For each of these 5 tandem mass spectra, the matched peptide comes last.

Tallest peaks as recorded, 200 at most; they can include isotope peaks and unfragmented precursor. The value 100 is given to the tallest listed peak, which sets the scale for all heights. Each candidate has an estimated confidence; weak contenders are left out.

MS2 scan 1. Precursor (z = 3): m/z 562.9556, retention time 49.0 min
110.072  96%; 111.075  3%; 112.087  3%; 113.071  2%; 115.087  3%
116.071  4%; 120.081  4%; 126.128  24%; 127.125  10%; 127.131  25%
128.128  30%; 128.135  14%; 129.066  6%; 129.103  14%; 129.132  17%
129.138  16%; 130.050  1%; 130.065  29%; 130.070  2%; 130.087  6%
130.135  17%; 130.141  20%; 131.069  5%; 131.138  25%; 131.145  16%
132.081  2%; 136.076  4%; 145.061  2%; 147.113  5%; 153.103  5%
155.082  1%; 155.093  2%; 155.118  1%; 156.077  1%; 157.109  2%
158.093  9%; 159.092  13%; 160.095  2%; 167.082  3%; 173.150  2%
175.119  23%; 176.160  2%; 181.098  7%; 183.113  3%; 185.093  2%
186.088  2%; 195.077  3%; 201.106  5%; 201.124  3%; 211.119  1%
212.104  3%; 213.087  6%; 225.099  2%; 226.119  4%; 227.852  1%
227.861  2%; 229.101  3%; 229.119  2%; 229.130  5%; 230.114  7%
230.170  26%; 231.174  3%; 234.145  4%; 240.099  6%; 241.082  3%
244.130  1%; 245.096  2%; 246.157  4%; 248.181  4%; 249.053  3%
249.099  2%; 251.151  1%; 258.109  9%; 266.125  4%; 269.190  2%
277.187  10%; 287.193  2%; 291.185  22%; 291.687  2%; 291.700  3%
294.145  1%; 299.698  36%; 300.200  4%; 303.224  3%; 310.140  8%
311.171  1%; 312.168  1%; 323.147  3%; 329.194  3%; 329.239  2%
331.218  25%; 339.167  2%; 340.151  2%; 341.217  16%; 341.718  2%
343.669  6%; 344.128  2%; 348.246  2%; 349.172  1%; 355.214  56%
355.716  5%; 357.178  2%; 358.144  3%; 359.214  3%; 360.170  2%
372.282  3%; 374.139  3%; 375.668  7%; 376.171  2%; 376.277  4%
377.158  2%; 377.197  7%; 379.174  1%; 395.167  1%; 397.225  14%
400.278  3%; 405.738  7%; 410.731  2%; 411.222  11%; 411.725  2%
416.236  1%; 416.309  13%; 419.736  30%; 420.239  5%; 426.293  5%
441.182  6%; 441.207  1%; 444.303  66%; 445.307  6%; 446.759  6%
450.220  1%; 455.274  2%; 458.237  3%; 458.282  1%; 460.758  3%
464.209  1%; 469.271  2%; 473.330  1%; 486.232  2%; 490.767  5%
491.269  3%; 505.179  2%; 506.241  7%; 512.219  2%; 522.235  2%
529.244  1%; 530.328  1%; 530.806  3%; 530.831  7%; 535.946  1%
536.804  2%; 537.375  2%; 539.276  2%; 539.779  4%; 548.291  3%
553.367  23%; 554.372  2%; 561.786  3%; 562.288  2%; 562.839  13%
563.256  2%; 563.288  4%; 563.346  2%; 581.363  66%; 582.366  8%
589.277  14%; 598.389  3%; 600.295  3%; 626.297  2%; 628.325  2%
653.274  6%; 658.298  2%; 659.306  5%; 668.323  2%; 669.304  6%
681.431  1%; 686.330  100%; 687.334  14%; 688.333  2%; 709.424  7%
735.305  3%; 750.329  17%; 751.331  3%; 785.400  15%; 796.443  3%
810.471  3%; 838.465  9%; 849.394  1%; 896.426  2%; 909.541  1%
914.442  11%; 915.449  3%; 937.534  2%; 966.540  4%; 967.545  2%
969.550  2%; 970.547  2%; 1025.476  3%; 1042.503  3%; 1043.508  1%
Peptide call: [TMT6plex]-TLHQEVPM[Oxidation]EMAR
Confidence: 0.99
PTMs: a TMT 6/10/11-plex tag on the N-terminus and oxidation on M8; Elemental formula: C68[13C]4H120N19[15N]O22S2; Source protein: SD17025p (Dmel\CG7632, Q9VP50); Position in protein: 250-261; Protein's organism: Drosophila melanogaster; Precursor neutral mass: 1685.845 Da; Residues whose order the peaks leave open: none
Fragment matches: y6-CH4SO 686.33 | H immonium 110.07 | b2 444.30 | b3 581.36 | b4^2 355.21 | b5^2 419.74 | tag reporter 128.13 | tag ion 230.17 | b1 331.22 | tag reporter 131.14 | tag reporter 127.13 | tag reporter 126.13 | y1 175.12 | a3 553.37 | b3^2 291.19 | tag reporter 130.14 | y6 750.33 | tag reporter 130.14 | tag reporter 129.13 | tag reporter 131.15 | tag reporter 129.14 | y7-CH4SO 785.40 | y5-CH4SO 589.28 | tag reporter 128.14 | y6-CH4SO M+1 687.33 | a2 416.31 | y8-CH4SO 914.44 | b5-NH3^2 411.22 | tag reporter 127.13 | b5 838.47 | QE internal 258.11 | y1-NH3 158.09 | b3 M+1 582.37 | y3 377.20 | y6^2 375.67 | QE-CO internal 230.11 | y4 506.24 | b4 709.42 | y6-CH4SO^2 343.67 | y5 653.27 | QE-H2O internal 240.10 | b2 M+1 445.31 | b2-H2O 426.29 | b4^2 M+1 355.72 | b5^2 M+1 420.24 | y2-NH3 229.13 | y2 246.16 | HQ internal 266.13 | y9-CH4SO 1042.50 | R-NH3 immonium 112.09 | a1 303.22 | a5 810.47 | H immonium M+1 111.08 | y8-CH4SO M+1 915.45 | EV-CO internal 201.12 | y6 M+1 751.33 | b6-NH3^2 460.76 | tag ion M+1 231.17 | PM[Oxidation]E internal 374.14 | PM[Oxidation] internal 245.10 | EV internal 229.12 | b5-H2O^2 410.73 | HQE-H2O internal 377.16 | b5-NH3^2 M+1 411.73 | y3-NH3 360.17 | b6 937.53 | QEV internal 357.18 | b6^2 469.27 | y6^2 M+1 376.17 | QEV-H2O internal 339.17 | y6-CH4SO M+2 688.33 | b3^2 M+1 291.69 | y1-H2O 157.11 | PM[Oxidation]EM internal 505.18 | a3 M+1 554.37 | LH internal 251.15 | a4 681.43 | HQE internal 395.17 | a6 909.54 | y9-CH4SO M+1 1043.51 | y7 849.39

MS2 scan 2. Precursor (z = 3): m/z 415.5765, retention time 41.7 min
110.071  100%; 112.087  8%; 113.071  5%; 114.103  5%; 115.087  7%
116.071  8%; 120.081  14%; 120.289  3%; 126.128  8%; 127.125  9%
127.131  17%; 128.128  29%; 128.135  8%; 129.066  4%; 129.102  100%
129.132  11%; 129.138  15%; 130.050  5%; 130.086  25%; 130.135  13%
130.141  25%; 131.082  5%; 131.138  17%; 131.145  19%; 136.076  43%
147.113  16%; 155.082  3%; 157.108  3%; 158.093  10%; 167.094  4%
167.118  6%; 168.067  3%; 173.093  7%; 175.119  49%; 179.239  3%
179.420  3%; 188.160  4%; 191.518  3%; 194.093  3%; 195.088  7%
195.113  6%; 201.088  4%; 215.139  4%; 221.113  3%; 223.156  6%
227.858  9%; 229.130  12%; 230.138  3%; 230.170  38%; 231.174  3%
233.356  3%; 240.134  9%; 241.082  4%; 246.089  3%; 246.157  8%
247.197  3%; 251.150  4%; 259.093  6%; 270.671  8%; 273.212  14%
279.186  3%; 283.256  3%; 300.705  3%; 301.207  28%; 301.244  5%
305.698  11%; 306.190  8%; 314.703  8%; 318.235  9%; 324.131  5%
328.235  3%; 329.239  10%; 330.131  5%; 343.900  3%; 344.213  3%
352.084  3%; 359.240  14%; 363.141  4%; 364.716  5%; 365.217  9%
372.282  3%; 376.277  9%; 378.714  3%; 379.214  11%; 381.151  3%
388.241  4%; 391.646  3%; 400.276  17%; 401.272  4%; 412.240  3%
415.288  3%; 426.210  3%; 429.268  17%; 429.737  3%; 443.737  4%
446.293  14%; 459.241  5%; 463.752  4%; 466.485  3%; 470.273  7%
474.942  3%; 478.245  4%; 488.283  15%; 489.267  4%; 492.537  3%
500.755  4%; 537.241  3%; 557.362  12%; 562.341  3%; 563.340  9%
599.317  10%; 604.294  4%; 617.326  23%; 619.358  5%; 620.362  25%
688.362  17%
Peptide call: AQK[TMT6plex]AEELAR
Confidence: 0.99
PTMs: a TMT 6/10/11-plex tag on K3; Elemental formula: C50[13C]4H94N15[15N]O17; Source protein: Large ribosomal subunit protein mL64 (CRIF, Q9VP13); Position in protein: 125-133; Protein's organism: Drosophila melanogaster; Precursor neutral mass: 1243.708 Da; Residues whose order the peaks leave open: A1-K3
Fragment matches: y1 175.12 | tag ion 230.17 | tag reporter 128.13 | tag reporter 130.14 | y5 617.33 | tag reporter 131.15 | y6 688.36 | tag reporter 131.14 | tag reporter 127.13 | tag reporter 129.14 | y4 488.28 | y3 359.24 | tag reporter 130.14 | b3 557.36 | y2-NH3 229.13 | b4-H2O^2 305.70 | tag reporter 129.13 | y1-NH3 158.09 | y5-H2O 599.32 | tag reporter 127.13 | R-NH3 immonium 112.09 | y2 246.16 | b4-NH3^2 306.19 | b3-NH3^2 270.67 | b4^2 314.70 | tag reporter 126.13 | tag reporter 128.14 | y4-H2O 470.27 | AEE internal 330.13 | b3^2 279.19 | y1-H2O 157.11 | tag ion M+1 231.17

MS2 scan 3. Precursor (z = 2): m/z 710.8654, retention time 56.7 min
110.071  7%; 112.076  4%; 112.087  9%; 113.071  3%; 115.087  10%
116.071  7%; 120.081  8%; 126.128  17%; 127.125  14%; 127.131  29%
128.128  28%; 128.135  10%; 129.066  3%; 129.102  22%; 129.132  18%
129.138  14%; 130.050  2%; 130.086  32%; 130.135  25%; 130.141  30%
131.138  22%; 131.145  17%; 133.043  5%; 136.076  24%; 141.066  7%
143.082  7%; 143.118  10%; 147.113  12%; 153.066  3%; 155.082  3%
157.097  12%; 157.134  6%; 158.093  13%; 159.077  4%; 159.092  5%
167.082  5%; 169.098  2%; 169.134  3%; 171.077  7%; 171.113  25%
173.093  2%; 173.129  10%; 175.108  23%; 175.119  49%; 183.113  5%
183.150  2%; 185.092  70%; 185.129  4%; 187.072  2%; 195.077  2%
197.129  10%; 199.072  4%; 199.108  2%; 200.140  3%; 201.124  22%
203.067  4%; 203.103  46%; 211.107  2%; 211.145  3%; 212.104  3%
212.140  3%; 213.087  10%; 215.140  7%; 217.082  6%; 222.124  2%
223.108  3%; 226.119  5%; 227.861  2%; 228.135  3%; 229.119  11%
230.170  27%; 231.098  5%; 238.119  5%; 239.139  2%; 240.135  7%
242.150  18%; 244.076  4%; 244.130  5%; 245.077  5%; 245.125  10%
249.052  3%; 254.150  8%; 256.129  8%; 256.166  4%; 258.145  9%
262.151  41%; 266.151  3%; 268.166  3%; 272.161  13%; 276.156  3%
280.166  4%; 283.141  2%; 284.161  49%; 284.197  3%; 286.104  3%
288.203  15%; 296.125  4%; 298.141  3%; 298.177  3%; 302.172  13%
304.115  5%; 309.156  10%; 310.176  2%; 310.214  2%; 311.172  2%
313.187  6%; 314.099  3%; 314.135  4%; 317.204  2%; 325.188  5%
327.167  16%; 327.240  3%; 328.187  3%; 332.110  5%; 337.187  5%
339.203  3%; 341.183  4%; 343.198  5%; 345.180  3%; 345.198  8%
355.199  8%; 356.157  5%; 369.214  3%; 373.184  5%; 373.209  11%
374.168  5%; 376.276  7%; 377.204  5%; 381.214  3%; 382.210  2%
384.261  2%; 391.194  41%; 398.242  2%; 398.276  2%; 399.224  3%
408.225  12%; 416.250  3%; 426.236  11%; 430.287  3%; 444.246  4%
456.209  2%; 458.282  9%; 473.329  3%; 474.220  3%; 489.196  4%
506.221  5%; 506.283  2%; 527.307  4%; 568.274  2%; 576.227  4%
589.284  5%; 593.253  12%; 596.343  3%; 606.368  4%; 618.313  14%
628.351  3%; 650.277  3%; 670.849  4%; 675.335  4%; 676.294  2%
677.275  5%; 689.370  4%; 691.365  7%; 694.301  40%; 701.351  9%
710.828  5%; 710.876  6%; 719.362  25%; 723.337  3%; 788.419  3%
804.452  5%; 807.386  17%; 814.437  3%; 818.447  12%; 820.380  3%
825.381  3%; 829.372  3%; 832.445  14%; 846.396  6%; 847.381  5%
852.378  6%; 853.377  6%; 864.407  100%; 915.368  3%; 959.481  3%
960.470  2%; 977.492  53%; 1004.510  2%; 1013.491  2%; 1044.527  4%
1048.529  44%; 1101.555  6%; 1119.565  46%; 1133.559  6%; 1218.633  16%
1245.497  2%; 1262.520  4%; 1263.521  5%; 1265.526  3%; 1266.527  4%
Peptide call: TTVAALGITSDESR
Confidence: 0.99
PTMs: none; Elemental formula: C58H101N17O24; Precursor neutral mass: 1419.716 Da; Residues whose order the peaks leave open: none
Fragment matches: y8 864.41 | b2-H2O 185.09 | y9 977.49 | y1 175.12 | b3-H2O 284.16 | y11 1119.57 | b2 203.10 | y10 1048.53 | y3 391.19 | y2 262.15 | y6 694.30 | tag reporter 130.14 | tag reporter 127.13 | tag reporter 128.13 | VA internal 171.11 | tag reporter 130.14 | a2 175.11 | tag reporter 131.14 | TV internal 201.12 | VAA internal 242.15 | tag reporter 129.13 | tag reporter 131.15 | y7 807.39 | tag reporter 126.13 | y12 1218.63 | tag reporter 127.13 | tag reporter 129.14 | b3 302.17 | TVA internal 272.16 | y1-NH3 158.09 | y5 593.25 | b4 373.21 | b5-H2O 426.24 | IT-H2O internal 197.13 | VA-CO internal 143.12 | y2-NH3 245.13 | TV-CO internal 173.13 | tag reporter 128.14 | AA-CO internal 115.09 | R-NH3 immonium 112.09 | TVA-H2O internal 254.15 | b4-H2O 355.20 | IT internal 215.14 | AA internal 143.08 | y8-H2O 846.40 | AL-CO internal 157.13 | y11-H2O 1101.56 | AALG internal 313.19 | ES internal 217.08 | DE internal 245.08 | y3-H2O 373.18 | TV-H2O internal 183.11 | TSD internal 304.12 | y4 506.22 | TVAA internal 343.20 | y3-NH3 374.17 | SDE internal 332.11 | y8-NH3 847.38 | y6-NH3 677.28 | ES-H2O internal 199.07 | SD internal 203.07 | y5-NH3 576.23 | AAL internal 256.17 | AL internal 185.13 | y4-NH3 489.20 | b5 444.25 | TSD-H2O internal 286.10 | y9-H2O 959.48 | SDE-H2O internal 314.10 | LGI internal 284.20 | b7-H2O 596.34 | a5 416.25 | y9-NH3 960.47 | y6-H2O 676.29

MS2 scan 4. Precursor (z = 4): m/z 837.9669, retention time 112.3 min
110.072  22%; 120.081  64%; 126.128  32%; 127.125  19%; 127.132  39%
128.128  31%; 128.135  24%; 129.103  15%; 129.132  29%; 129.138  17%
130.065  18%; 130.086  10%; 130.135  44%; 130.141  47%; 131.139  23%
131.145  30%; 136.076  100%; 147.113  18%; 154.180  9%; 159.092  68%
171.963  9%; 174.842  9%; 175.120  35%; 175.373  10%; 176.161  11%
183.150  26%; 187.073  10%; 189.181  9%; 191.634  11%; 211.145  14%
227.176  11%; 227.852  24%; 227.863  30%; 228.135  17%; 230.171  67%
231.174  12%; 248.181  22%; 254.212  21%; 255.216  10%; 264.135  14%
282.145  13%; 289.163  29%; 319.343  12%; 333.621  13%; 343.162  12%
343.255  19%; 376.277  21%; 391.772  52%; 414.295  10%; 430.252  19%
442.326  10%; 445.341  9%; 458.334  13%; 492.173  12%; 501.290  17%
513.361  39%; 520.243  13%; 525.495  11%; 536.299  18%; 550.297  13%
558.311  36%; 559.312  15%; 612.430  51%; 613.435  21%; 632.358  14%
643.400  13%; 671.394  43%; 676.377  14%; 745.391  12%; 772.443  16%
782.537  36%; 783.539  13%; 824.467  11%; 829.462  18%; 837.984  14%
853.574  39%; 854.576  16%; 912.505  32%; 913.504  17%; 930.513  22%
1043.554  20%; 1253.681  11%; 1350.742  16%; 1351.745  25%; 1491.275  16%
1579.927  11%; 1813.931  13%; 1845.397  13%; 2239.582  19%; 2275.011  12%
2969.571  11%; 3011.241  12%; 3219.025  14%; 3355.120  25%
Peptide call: [TMT6plex]-IVAVIGAVVDVQFDDNLPPILNALEVDNR at M+1
Confidence: 0.90
PTMs: a TMT 6/10/11-plex tag on the N-terminus; Elemental formula: C148[13C]4H248N37[15N]O46; Precursor neutral mass: 3347.838 Da (M+1 peak); Residues whose order the peaks leave open: I5-G6, V8-L17, P19-I20, L21-A23, L24-D27
Fragment matches: tag ion 230.17 | F immonium 120.08 | b4 612.43 | tag reporter 130.14 | tag reporter 130.14 | b7 853.57 | tag reporter 127.13 | b3 513.36 | b6 782.54 | y1 175.12 | tag reporter 126.13 | tag reporter 128.13 | tag reporter 131.15 | tag reporter 129.13 | y2 289.16 | y12 M+1 1351.75 | tag reporter 128.14 | tag reporter 131.14 | b4 M+1 613.44 | y9 1043.55 | b1 343.26 | tag reporter 127.13 | GAV internal 228.14 | tag reporter 129.14 | b7 M+1 854.58 | y12 1350.74 | b6 M+1 783.54 | DVQ internal 343.16 | FDDN internal 492.17 | y6 745.39 | tag ion M+1 231.17 | y11 1253.68 | b2 442.33

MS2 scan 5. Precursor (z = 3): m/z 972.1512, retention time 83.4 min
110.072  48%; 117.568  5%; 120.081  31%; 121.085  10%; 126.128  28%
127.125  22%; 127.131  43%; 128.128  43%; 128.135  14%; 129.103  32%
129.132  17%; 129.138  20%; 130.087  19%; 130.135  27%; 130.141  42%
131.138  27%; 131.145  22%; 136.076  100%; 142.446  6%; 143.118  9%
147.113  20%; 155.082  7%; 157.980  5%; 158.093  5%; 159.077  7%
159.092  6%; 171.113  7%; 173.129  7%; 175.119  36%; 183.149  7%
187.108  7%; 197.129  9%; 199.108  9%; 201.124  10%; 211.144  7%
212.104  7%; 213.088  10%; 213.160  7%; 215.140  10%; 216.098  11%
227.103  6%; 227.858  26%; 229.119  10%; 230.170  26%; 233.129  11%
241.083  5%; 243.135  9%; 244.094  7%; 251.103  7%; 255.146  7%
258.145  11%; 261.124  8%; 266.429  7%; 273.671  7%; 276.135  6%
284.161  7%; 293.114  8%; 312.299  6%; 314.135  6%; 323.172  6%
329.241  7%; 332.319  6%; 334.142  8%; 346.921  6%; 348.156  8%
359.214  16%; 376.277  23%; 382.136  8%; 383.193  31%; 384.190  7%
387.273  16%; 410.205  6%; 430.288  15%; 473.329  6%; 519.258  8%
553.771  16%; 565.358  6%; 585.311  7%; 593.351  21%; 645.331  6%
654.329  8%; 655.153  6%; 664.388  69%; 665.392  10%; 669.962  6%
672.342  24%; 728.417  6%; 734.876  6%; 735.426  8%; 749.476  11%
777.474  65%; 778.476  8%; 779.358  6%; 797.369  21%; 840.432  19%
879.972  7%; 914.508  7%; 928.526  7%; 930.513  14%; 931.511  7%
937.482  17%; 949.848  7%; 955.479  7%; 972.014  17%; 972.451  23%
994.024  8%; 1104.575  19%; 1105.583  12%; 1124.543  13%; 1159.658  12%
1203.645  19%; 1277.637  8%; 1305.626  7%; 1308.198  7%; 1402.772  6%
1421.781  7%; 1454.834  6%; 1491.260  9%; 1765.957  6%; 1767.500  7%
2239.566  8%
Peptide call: [TMT6plex]-EPESPANTSYYEIVSSPMSLDVIR at M+1
Confidence: 0.90
PTMs: a TMT 6/10/11-plex tag on the N-terminus; Elemental formula: C125[13C]4H202N29[15N]O44S; Source protein: Bonus, isoform C (bon, A0A0B4KGE5); Position in protein: 990-1013; Protein's organism: Drosophila melanogaster; Precursor neutral mass: 2913.432 Da (M+1 peak); Residues whose order the peaks leave open: P2-E3, P5-A6, N7-Y10, Y11-I13, P17-D21, V22-I23
Fragment matches: Y immonium 136.08 | tag reporter 128.13 | tag reporter 127.13 | tag reporter 130.14 | y1 175.12 | tag reporter 126.13 | tag reporter 130.14 | tag reporter 131.14 | tag ion 230.17 | b4 672.34 | tag reporter 127.13 | tag reporter 131.15 | tag reporter 129.14 | y10 1104.58 | b6 840.43 | y11 1203.65 | tag reporter 129.13 | b1 359.21 | y3 387.27 | tag reporter 128.14 | y8 930.51 | b9-H2O 1124.54 | y10 M+1 1105.58 | b4-H2O 654.33 | y8 M+1 931.51 | PANT internal 384.19 | b3 585.31 | b10 1305.63 | PES internal 314.14 | y1-NH3 158.09

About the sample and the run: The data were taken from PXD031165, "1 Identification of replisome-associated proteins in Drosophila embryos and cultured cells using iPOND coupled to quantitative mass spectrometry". Derived from Drosophila melanogaster. EdU pulse (about 10 min) or thymidine chase (30 min), formaldehyde fixation, click biotinylation, streptavidin capture; trypsin digestion, TMT10plex labelling, MudPIT LC-MS/MS on Exploris 480 (embryos) or Q Exactive HF (S2 cells), Proteome Discoverer search results. Conditions of this sample: extract: iPOND streptavidin pull-down of EdU-labelled nascent chromatin; multiplexed conditions: EdU pulse and thymidine chase replicates. Cleavage enzyme: trypsin. Fragmentation | HCD.